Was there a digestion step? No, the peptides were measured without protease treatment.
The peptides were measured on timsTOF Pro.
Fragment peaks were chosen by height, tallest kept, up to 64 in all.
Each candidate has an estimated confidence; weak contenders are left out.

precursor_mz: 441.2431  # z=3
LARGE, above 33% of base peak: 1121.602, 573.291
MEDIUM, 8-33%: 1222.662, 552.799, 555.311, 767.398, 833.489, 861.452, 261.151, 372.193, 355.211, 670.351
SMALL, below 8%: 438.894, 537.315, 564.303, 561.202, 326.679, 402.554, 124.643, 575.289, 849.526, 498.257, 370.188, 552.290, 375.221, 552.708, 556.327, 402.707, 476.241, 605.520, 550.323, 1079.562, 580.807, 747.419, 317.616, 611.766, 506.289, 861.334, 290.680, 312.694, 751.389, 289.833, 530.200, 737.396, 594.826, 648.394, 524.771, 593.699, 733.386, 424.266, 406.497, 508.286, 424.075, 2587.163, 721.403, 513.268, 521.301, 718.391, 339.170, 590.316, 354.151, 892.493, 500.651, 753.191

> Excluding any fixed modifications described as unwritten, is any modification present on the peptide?
No modifications to list.

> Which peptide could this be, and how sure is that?
VTPRTPPPSQGKG
Match confidence: 99%

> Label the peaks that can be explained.
| m/z | ion |
|---|---|
| 1121.602 | y11 |
| 573.291 | y6 |
| 1222.662 | y12 |
| 552.799 | y11-NH3 2+ |
| 555.311 | b5 |
| 767.398 | y8 |
| 261.151 | y3 |
| 372.193 | y4-NH3 |
| 670.351 | y7 |
| 537.315 | b5-H2O |
| 326.679 | y7-H2O 2+ |
| 552.290 | y11-H2O 2+ |
| 375.221 | b7 2+ |
| 476.241 | y5 |

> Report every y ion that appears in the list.
y3, y5, y6, y7, y8, y11 and y12.

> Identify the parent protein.
Myelin basic protein (Mbp, P04370), residues 225 to 237.

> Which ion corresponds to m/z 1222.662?
m/z 1222.662 is y12: the last 12 residues (TPRTPPPSQGKG), charge 1+.

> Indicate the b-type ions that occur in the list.
b5 and b7.